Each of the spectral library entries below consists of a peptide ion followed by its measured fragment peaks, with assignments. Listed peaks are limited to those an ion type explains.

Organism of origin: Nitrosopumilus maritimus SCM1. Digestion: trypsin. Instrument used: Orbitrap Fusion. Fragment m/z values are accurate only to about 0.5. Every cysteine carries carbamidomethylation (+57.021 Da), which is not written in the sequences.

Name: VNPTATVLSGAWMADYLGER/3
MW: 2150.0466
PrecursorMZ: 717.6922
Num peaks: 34
159.1 64 immonium W
175.1 11 y1
186.1 5 a2
214.1 19 b2
286.2 6 y2-H2O
304.1 5 y2
361.2 22 y3
474.3 15 y4
475.3 5 y4 isotope
566.3 11 b6-H2O
584.4 7 b6
637.4 37 y5
638.3 13 y5 isotope
683.4 17 b7
684.5 7 b7 isotope
752.4 45 y6
753.4 19 y6 isotope
796.5 8 b8
823.4 100 y7
824.4 47 y7 isotope
954.5 69 y8
993.5 5 b11-H2O
994.5 7 b11-NH3
995.6 6 b11-NH3 isotope
1011.5 12 b11
1012.6 6 b11 isotope
1140.5 21 y9
1141.6 19 y9 isotope
1268.7 10 y11
1269.6 9 y11 isotope
1355.6 19 y12
1356.6 9 y12 isotope
1468.8 6 y13
1469.7 5 y13 isotope
Chance of being right: 0.99

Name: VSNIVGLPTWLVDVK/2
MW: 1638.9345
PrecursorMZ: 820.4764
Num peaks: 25
159.1 15 immonium W
187.1 13 b2
246.1 9 y2
283.2 14 b3-H2O
301.2 44 b3
361.3 9 y3
386.2 30 a4
396.3 12 b4-H2O
414.2 41 b4
415.3 9 b4 isotope
460.3 20 y4
485.3 18 a5
496.3 9 b5-NH3
556.4 11 y5-NH3
570.3 8 b6
573.4 13 y5
811.4 19 precursor-H2O++
957.6 100 y8
958.6 36 y8 isotope
1049.4 7 b10-H2O
1070.6 14 y9
1127.7 95 y10
1128.7 40 y10 isotope
1226.8 73 y11
1227.8 43 y11 isotope
Chance of being right: 0.99

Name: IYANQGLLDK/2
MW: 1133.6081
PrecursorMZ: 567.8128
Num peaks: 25
129.1 7 y1-H2O
136.1 56 immonium Y
147.1 7 y1
249.2 72 a2
262.1 8 y2
277.2 29 b2
348.3 4 b3
375.3 10 y3
462.3 2 b4
488.3 7 y4
527.4 4 y5-H2O
545.3 19 y5
656.3 4 y6-NH3
657.5 2 y6-NH3 isotope
673.4 10 y6
674.4 5 y6 isotope
787.5 26 y7
788.4 10 y7 isotope
840.5 3 y8-H2O
841.5 7 y8-NH3
858.5 100 y8
859.5 48 y8 isotope
1004.5 2 y9-NH3
1021.6 47 y9
1022.6 24 y9 isotope
Chance of being right: 0.99

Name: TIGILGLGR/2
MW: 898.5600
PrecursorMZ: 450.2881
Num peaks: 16
175.2 11 y1
187.2 91 a2
215.2 18 b2
232.2 3 y2
254.2 2 b3-H2O
272.2 16 b3
345.3 2 y3
367.3 3 b4-H2O
402.4 18 y4
403.3 5 y4 isotope
515.4 29 y5
516.4 10 y5 isotope
628.5 6 y6
629.5 3 y6 isotope
685.5 100 y7
686.5 43 y7 isotope
Chance of being right: 0.99

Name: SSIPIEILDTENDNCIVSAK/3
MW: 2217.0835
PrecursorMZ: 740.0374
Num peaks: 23
147.1 49 y1
157.1 16 b2-H2O
175.0 18 b2
218.2 26 y2
288.1 17 b3
305.2 100 y3
404.3 35 y4
517.4 20 y5
609.4 21 b6-H2O
627.4 19 b6
677.5 21 y6
722.4 22 b7-H2O
791.4 23 y7
906.4 40 y8
908.4 18 b16++ or y16-H2O++
957.5 47 b17++
1020.5 59 y9
1021.5 42 y9 isotope
1149.6 29 y10
1198.6 19 b11
1250.7 19 y11
1365.6 28 y12
1366.6 29 y12 isotope
Chance of being right: 0.99